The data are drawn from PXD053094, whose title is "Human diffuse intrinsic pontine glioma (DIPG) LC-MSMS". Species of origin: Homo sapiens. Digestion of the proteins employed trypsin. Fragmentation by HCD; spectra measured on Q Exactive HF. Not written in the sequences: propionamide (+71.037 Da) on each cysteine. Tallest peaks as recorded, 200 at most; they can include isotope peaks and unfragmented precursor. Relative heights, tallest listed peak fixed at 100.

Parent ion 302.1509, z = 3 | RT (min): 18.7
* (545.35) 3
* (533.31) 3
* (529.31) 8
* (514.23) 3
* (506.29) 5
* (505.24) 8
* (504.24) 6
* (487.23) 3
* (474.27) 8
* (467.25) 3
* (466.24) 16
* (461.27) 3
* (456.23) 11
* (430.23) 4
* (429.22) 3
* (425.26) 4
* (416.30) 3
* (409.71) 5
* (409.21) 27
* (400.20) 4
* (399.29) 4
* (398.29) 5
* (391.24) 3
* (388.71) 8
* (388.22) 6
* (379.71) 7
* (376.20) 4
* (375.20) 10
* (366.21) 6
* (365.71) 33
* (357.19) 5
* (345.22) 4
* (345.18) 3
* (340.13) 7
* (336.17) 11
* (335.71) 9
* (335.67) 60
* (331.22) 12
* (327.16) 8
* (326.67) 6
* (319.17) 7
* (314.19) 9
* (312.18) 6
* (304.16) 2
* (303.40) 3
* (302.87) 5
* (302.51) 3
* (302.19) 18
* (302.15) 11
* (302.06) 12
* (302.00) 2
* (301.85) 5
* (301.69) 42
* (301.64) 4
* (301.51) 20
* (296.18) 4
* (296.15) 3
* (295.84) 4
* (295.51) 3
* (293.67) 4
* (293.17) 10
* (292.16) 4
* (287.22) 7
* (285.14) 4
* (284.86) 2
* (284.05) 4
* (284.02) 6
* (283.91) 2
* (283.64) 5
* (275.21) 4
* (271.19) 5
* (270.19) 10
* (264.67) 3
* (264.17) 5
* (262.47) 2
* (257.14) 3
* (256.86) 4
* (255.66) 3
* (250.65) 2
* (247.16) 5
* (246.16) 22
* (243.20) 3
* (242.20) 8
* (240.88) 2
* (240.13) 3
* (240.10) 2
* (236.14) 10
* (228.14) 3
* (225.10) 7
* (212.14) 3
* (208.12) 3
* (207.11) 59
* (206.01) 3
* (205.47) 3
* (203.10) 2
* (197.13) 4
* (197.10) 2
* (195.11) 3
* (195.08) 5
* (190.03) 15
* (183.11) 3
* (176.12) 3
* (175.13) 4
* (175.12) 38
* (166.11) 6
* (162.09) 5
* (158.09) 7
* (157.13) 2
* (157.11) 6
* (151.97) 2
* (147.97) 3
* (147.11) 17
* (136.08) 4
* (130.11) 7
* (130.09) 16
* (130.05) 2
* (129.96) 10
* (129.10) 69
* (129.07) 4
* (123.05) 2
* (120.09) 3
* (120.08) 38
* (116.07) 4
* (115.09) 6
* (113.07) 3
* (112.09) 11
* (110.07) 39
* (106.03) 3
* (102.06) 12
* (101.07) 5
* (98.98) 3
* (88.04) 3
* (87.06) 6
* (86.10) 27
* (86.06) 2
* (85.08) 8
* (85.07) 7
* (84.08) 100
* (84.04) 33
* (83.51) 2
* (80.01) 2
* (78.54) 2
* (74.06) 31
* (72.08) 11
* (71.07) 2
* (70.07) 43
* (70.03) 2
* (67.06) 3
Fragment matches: 175.12 (y1 +R), 331.22 (y2 +R), 166.11 (y2²⁺), 292.16 (y4²⁺ +HD), 335.67 (y5²⁺ +S), 409.21 (y6²⁺ +F), 157.11 (y1-H2O), 158.09 (y1-NH3), 429.22 (y3-NH3), 283.64 (y4-NH3²⁺), 326.67 (y5-H2O²⁺), 327.16 (y5-NH3²⁺), 400.20 (y6-H2O²⁺), 207.11 (a2), 296.15 (precursor-H2O³⁺), 302.15 (precursor³⁺), 340.13 (internal SHD), 88.04 (D immonium), 110.07 (H immonium), 112.09 (R-NH3 immonium), 120.08 (F immonium), 176.12 (y1 13C), 208.12 (a2 13C), 336.17 (y5²⁺ 13C), 409.71 (y6²⁺ 13C)
First choice: SFSHDRR - good, 95%
PTMs: none | Monoisotopic mass: 903.4311 Da | Share of listed intensity explained: 28% | Bond coverage: 5 of 6 | From protein: Periphilin-1 (PPHLN1, Q8NEY8) | Position in protein: 66-72 | Protein's organism: Homo sapiens | Order not fixed by the main ion series: H4-D5